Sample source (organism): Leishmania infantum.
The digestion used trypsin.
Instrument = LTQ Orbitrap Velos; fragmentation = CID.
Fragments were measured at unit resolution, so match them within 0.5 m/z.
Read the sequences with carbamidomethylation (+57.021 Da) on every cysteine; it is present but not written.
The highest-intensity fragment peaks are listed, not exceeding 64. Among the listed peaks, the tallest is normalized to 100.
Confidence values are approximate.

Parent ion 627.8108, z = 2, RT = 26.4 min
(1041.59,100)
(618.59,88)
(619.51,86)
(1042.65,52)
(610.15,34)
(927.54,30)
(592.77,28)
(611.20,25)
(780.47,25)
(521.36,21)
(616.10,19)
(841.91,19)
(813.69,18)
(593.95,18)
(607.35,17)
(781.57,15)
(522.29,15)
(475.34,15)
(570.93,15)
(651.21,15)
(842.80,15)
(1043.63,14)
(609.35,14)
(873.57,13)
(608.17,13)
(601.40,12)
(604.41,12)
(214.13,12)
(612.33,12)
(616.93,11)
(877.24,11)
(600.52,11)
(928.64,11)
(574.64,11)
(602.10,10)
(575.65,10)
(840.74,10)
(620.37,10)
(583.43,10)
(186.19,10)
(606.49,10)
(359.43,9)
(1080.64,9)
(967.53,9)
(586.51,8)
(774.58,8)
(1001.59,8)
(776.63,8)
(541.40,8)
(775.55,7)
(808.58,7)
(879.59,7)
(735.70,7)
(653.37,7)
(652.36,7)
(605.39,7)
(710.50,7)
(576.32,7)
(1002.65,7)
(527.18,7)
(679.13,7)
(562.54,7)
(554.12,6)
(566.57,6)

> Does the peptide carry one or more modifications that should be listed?
Negative.

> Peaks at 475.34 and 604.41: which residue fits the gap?
It works out to 129.07, which fits glutamate (E) (residue mass 129.04).

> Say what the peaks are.
359.43,y3
780.47,y6
927.54,y7
1041.59,y8
521.36,y8++
570.93,y9++
214.13,b2
475.34,b4
604.41,b5
967.53,b8
1080.64,b9
186.19,a2
576.32,a5
618.59,parent-H2O++
781.57,y6 isotope
928.64,y7 isotope
1042.65,y8 isotope

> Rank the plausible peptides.
NVNFEEYALR (0.99)

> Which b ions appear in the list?
b2, b4, b5, b8 and b9.

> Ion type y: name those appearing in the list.
y3, y6, y7, y8 and y9.